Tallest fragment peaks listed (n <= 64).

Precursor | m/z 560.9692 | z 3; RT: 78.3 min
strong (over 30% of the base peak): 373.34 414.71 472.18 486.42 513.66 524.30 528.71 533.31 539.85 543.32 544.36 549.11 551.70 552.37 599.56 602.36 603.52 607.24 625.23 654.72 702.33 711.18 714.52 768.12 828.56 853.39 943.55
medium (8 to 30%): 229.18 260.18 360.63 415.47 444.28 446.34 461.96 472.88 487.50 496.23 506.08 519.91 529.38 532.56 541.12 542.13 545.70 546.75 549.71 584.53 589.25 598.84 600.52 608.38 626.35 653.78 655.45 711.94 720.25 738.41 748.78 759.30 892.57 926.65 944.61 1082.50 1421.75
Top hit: YSSWTLDNDILLIK
Est. probability: 99%
Molecular formula: C78H121N17O24
Calculated monoisotopic mass: 1679.8770 Da
Explained intensity: 48%
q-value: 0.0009
Annotated peaks:
ion	m/z
y4	486.42
b13^2	768.12
y8	943.55
b12^2	711.18
y7	828.56
y6	714.52
y5	599.56
y9^2	528.71
b11^2	654.72
y8^2	472.18
y3	373.34
b5	625.23
y7^2	414.71
b4	524.30
b7	853.39
y4 M+1	487.50
y8 M+1	944.61
b6	738.41
b9	1082.50
y5 M+1	600.52
b9^2	542.13
y9-H2O^2	519.91
b10-H2O^2	589.25
y2	260.18
b12	1421.75
a4	496.23
b5 M+1	626.35

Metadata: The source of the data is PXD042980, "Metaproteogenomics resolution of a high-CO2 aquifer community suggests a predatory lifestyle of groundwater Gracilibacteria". The sample: organism: groundwater microbial community; material: filtered groundwater biomass; setting: high-CO2 cold-water geyser groundwater; extract: SDS protein extract, in-gel tryptic digest. Protein digestion was performed with trypsin. Measured on LTQ Orbitrap Elite (CID). The fragment scans are low resolution (about ±0.5 m/z).